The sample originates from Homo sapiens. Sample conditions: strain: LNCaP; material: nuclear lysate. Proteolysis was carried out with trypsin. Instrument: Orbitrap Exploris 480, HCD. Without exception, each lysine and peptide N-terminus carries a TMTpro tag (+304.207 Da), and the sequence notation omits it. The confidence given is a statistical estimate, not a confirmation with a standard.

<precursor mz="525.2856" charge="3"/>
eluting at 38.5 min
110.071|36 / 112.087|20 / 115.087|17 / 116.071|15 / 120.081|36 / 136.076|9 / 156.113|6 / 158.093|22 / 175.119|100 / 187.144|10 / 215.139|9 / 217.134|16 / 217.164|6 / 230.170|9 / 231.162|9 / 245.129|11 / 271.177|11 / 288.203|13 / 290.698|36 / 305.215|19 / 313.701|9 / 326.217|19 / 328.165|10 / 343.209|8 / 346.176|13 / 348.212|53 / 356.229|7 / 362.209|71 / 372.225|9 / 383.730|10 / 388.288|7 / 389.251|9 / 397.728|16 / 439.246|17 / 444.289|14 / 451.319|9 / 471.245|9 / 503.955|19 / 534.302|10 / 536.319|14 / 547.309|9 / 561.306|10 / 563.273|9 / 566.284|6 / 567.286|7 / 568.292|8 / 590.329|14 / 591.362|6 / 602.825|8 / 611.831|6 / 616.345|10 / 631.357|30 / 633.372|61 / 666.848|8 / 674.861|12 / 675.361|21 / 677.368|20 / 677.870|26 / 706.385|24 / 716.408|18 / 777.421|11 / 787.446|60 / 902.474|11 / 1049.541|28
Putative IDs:
1) RFDAM(ox)PFTLR, high
Modified residues: oxidation on M5
Elemental formula: C65[13C]7H113N17[15N]2O18S
Monoisotopic mass: 1572.8407 Da
Matched intensity: 54%
Protein match: Proliferation-associated protein 2G4 (PA2G4, Q9UQ80)
Residues: 272-281
Organism: Homo sapiens
Fragment annotation: y1 (175.119) | b3++ (362.209) | y5 (633.372) | y7-CH4SO (787.446) | imm(F) (120.081) | y9-CH4SO (1049.541) | b3-NH3 (706.385) | y1-NH3 (158.093) | imm(R-NH3) (112.087) | tag ion (305.215) | p-CH4SO+++ (503.955) | y6-CH4SO (716.408) | b4++ (397.728) | y4 (536.319) | int PFT (346.176) | y2 (288.203) | y2-NH3 (271.177) | y8-CH4SO (902.474) | b4-NH3 (777.421) | y5-NH3 (616.345) | int PFT-H2O (328.165) | y3-NH3 (372.225) | b1++ (231.162) | b5++ (471.245) | y3 (389.251) | b2-NH3 (591.362)